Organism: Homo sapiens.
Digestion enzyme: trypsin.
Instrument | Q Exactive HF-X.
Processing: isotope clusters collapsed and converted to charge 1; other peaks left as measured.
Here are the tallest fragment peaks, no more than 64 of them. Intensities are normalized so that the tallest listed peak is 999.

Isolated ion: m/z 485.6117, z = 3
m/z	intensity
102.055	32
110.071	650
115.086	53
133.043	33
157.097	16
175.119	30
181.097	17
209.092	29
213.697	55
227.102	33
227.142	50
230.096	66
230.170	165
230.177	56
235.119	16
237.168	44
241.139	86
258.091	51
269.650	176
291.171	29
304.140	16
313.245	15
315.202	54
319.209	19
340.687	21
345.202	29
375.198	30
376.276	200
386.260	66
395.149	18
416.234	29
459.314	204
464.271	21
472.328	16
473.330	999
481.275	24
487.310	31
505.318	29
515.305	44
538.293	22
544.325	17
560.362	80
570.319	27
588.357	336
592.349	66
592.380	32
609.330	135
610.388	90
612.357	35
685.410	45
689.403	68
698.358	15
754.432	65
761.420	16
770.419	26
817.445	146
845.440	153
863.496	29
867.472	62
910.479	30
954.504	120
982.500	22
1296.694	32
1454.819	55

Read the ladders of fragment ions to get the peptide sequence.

The precursor at m/z 485.6117, charge 3+, has a neutral mass of 1453.813 Da.

The y ladder begins at 19.018 (water plus a proton) and is read from the C-terminus:
y1 376.276: +357.258 = K(+229.16)
y2 473.330: +97.054 = P
y3 610.388: +137.058 = H
y4 770.419: +160.031 = C(+57.02)
y5 867.472: +97.053 = P
What is left from the last y ion to MH+: 587.35 = residues not identified by this step

b series read N-terminus first; origin at a proton (1.007):
b2 459.314: +458.307 = maybe K(+229.16) + T; order not shown
b3 588.357: +129.043 = E
b4 685.410: +97.053 = P
b5 845.440: +160.030 = C(+57.02)
b6 982.500: +137.060 = H
End of the b ladder to MH+ - H2O: 454.31 = maybe K(+229.16) + P; order not shown

That gives (458.307 Da)EPC[+57.0215]HPK[+229.1629]; these steps do not settle the rest.

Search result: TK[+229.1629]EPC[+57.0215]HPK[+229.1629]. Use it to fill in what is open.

TK[+229.1629] weighs 458.306, for the gap of 458.307.
Total: 1453.812 Da calculated, 1453.813 Da from the precursor.

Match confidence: firm
Identified fragments: y1 (376.276), y2 (473.330), y2^2 (237.168), y3 (610.388), y4 (770.419), y5 (867.472), b2 (459.314), b3 (588.357), b4 (685.410), b5 (845.440), b6 (982.500), y3-18 (592.380), a3 (560.362), a5 (817.445), a6 (954.504), parent (1454.819), EP-18 internal (209.092), EP internal (227.102), PC[+57.0215]-28 internal (230.096), HP internal (235.119), PC[+57.0215] internal (258.091), PC[+57.0215]H internal (395.149), K[+229.1629]E internal (487.310), Imm-E (102.055), Imm-H (110.071), Imm-C(cam) (133.043), whole tag (230.170)